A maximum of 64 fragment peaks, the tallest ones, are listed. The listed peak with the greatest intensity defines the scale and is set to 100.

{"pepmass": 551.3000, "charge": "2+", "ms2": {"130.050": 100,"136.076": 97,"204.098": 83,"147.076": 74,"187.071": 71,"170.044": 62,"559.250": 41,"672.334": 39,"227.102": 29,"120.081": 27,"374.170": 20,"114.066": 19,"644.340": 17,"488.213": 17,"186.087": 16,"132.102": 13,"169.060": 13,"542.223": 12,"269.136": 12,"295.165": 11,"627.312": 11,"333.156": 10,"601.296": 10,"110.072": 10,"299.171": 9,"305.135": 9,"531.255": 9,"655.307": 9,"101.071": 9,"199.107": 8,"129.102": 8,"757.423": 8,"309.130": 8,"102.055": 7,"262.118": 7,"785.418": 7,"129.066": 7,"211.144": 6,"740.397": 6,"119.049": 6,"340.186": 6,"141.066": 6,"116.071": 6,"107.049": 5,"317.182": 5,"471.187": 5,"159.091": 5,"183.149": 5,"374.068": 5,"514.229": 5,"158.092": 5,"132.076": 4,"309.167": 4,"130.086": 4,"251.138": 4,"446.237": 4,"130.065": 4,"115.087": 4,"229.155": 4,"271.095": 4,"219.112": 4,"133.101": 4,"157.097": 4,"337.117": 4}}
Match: IPEFNAIIGQ
Probability correct: 0.99
Calculated mass: 1100.5866 Da
Explained intensity: 62%
Cleavages seen: 7 of 9
Organism: Rattus norvegicus
Measured neutral mass: 1100.585 Da
Cleavage: one end was not made by the enzyme
Order taken from the database: I1-P2, F4-N5
Fragment assignments: 101.071 Imm-Q; 102.055 Imm-E; 120.081 Imm-F; 129.066 y1-18; 130.050 y1-17; 147.076 y1; 183.149 a2; 186.087 y2-18; 187.071 y2-17; 199.107 PE-28 internal; 204.098 y2; 211.144 b2; 227.102 PE internal; 262.118 FN internal; 299.171 y3-18; 317.182 y3; 333.156 FNA internal; 340.186 b3; 374.170 PEF internal; 446.237 FNAI internal; 488.213 PEFN internal; 559.250 PEFNA internal; 601.296 b5; 644.340 a6; 655.307 b6-17; 672.334 b6; 757.423 a7; 785.418 b7

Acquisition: Taxonomy: Rattus norvegicus. Sample conditions: method: nanoLC-MS/MS, data-dependent acquisition, label-free. Proteins were subjected to digestion with trypsin.